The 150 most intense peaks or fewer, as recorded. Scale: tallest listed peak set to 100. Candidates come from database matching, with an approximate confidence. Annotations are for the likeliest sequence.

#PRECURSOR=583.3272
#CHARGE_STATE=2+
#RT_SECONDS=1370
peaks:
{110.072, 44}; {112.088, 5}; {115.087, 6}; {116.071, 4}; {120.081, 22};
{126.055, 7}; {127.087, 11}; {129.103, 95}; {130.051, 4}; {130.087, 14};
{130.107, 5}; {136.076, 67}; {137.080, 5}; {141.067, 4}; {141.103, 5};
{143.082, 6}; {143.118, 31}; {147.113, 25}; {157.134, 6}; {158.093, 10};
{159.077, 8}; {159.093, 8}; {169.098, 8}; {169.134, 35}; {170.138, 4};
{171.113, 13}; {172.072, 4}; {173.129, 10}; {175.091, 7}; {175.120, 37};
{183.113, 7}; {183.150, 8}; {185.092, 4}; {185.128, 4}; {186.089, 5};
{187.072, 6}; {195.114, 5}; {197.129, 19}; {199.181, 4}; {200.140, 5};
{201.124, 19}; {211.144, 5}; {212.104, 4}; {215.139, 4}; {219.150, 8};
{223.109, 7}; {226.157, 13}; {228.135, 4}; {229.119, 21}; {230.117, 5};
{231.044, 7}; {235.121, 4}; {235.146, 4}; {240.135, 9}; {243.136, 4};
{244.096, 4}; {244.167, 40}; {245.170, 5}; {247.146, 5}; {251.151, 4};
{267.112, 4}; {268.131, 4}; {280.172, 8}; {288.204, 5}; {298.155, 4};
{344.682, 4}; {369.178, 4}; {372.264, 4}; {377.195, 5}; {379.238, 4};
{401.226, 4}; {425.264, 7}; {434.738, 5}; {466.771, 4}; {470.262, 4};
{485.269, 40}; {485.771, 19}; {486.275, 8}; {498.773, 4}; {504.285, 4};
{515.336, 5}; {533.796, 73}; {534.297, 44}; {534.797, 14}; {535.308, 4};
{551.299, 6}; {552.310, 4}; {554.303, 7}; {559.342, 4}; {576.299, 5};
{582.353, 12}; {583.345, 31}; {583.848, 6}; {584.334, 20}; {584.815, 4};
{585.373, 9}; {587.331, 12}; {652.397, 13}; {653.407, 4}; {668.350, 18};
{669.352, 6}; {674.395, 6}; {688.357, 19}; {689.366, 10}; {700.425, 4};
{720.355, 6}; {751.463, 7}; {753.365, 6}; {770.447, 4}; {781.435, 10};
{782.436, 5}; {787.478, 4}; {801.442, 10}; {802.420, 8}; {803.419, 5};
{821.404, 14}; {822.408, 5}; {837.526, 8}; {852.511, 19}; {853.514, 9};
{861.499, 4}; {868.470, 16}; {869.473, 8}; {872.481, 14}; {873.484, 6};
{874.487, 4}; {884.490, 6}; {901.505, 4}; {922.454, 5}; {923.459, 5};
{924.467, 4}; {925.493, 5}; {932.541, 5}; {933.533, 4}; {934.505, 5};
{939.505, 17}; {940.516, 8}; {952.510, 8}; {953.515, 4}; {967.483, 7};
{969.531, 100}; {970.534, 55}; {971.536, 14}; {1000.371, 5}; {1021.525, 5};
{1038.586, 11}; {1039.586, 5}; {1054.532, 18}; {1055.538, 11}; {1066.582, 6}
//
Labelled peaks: 969.531 y8, 533.796 y9(2+), 970.534 y8 M+1, 110.072 imm. H, 534.297 y9(2+) M+1, 485.269 y8(2+), 175.120 y1, 169.134 a2, 120.081 imm. F, 688.357 y5, 197.129 b2, 485.771 y8(2+) M+1, 534.797 y9(2+) M+2, 971.536 y8 M+2, 872.481 y7, 158.093 y1-NH3, 801.442 y6, 689.366 y5 M+1, 952.510 y8-NH3, 486.275 y8(2+) M+2, 551.299 y4, 873.484 y7 M+1, 1066.582 y9, 112.088 imm. R-NH3, 874.487 y7 M+2, 953.515 y8-NH3 M+1, 401.226 y6(2+), 344.682 y5(2+), 379.238 PPAL internal, 170.138 a2 M+1
Assignment: VPPALHQFTR
Confidence: 0.99
Theoretical neutral mass: 1164.6404 Da; Precursor error: -0.5 ppm; Precursor neutral mass: 1164.640 Da

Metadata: Protease: trypsin. Fragmentation by HCD.